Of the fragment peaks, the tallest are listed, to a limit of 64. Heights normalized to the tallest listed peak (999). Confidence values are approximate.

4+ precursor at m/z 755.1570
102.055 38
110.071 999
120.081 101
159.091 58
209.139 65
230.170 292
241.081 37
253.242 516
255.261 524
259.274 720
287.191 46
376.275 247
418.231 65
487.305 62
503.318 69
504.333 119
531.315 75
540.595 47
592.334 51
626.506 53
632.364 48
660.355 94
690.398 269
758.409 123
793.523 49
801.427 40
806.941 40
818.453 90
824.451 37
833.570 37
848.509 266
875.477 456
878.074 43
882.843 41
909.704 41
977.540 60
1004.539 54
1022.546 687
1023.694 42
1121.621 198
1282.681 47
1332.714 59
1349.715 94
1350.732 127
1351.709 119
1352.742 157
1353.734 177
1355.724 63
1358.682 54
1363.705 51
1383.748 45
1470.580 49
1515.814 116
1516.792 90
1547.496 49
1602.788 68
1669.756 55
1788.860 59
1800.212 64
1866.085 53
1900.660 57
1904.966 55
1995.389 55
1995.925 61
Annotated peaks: 376.275 -> y1 +K[TMT6plex] | 504.333 -> y2 +Q | 690.398 -> y4 +GE | 818.453 -> y5 +Q | 875.477 -> y6 +G | 1022.546 -> y7 +F | 1121.621 -> y8 +V | 1515.814 -> b8 | 758.409 -> b8(2+) | 806.941 -> b9(2+) +P | 487.305 -> y2-NH3 | 801.427 -> y5-NH3 | 1004.539 -> y7-H2O | 102.055 -> imm E | 110.071 -> imm H | 120.081 -> imm F | 159.091 -> imm W | 230.170 -> intact tag
Assignment: [TMT6plex]-QIK[TMT6plex]NEWEEPFHVFGQGEQK[TMT6plex]
Confidence: 99%
PTMs: a TMT 6/10/11-plex tag on the N-terminus, a TMT 6/10/11-plex tag on K3 and a TMT 6/10/11-plex tag on K19; Calculated mass: 3016.6015 Da; Share of listed intensity explained: 46%; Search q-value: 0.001; Organism: Mytilus galloprovincialis; Residues whose order the peaks leave open: Q1-E8, F10-H11, G16-E17

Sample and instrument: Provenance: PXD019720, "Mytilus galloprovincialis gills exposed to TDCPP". The sample analysed here came from Mytilus galloprovincialis. Sample conditions: run type: fraction series; material: gills; mixed conditions: control, solvent control (acetone) and TDCPP 10 µg/L at 7 and 28 days; extract: high pH reversed-phase peptide fraction; fraction: fraction 5. Digestion enzyme: trypsin. MS used: LTQ Orbitrap Elite.